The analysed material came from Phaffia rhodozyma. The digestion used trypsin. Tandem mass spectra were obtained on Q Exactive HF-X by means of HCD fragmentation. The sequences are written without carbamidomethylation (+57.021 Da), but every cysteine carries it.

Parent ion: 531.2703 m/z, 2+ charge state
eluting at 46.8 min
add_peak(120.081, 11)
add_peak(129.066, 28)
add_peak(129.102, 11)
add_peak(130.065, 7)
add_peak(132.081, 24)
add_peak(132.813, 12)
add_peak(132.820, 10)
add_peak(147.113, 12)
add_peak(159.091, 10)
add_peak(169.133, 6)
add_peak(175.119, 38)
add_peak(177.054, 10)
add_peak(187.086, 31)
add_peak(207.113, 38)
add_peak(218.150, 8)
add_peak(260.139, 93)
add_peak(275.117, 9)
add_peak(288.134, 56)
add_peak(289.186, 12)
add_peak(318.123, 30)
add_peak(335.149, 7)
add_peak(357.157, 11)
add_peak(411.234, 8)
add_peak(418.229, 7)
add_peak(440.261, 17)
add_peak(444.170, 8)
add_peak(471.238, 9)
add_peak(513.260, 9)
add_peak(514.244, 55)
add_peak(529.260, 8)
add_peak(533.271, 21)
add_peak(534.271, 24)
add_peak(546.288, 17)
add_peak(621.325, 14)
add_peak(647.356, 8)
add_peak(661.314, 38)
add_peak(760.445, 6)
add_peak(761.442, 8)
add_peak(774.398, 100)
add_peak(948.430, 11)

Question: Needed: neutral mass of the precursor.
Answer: 1060.526 Da, from (m/z − 1.00728) × 2.

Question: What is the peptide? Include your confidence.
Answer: TWLDQEAAK
Conf.: 90%

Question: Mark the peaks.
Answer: {"129.102": "y_1-H2O", "147.113": "y_1", "159.091": "immonium W", "218.150": "y_2", "260.139": "a_2", "288.134": "b_2", "289.186": "y_3", "418.229": "y_4", "444.170": "internal DQEA", "529.260": "y_5-NH3", "546.288": "y_5", "661.314": "y_6", "774.398": "y_7"}

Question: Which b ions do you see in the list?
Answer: b2.

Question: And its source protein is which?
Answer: D-arabinono-1,4-lactone oxidase (A0A0F7SXS5), residues 352 to 360.

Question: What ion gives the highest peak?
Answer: m/z 774.398 is assigned as y_7, that is, the last 7 residues (LDQEAAK), charge 1+.

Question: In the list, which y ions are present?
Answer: y1, y2, y3, y4, y5, y6 and y7.